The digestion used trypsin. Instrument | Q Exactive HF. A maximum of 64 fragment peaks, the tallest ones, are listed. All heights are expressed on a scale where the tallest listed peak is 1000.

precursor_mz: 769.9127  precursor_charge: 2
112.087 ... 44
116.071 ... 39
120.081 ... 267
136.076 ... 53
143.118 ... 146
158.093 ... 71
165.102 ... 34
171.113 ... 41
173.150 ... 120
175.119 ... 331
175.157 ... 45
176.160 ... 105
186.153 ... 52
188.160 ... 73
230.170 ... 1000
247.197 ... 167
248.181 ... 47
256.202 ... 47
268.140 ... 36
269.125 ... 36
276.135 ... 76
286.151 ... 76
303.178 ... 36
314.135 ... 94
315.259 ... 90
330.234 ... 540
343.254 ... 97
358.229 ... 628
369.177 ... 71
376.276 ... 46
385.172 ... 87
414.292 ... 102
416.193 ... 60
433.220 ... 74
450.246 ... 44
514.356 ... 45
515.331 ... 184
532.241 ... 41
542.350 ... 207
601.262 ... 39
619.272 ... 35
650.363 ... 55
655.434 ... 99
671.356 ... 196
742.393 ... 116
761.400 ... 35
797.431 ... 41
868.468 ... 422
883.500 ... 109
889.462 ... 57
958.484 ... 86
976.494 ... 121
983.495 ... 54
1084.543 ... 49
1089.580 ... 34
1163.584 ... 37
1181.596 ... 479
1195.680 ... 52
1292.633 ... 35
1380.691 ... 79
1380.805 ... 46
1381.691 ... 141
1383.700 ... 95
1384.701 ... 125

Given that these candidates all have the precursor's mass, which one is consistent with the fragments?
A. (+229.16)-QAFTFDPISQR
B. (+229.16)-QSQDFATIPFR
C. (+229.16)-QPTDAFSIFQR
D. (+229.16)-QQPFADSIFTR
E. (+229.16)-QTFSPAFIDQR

C, namely (+229.16)-QPTDAFSIFQR. Match counts for b and y ions: 4 for A, 3 for B, 15 for C, 3 for D and 4 for E.

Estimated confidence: very strong
Labelled peaks:
175.12  y1
303.18  y2
450.25  y3
650.36  y5
797.43  y6
868.47  y7
983.50  y8
1084.54  y9
1181.60  y10
358.23  b1
671.36  b4
742.39  b5
889.46  b6
976.49  b7
1089.58  b8
158.09  y1-NH3
286.15  y2-NH3
433.22  y3-NH3
1163.58  y10-H2O
958.48  b7-H2O
330.23  a1
761.40  p-NH3++
276.14  FQ internal
314.14  PTD internal
385.17  PTDA internal
532.24  PTDAF internal
619.27  PTDAFS internal
112.09  imm. R-NH3
120.08  imm. F
230.17  intact tag
Another precursor seems to contribute: (+229.16)-IAQIPVGDALVGR, 2+, precursor 769.47. Ions: b2 414.29, y5 515.33, b3 542.35, b4 655.43, y9 883.50, y12 1195.68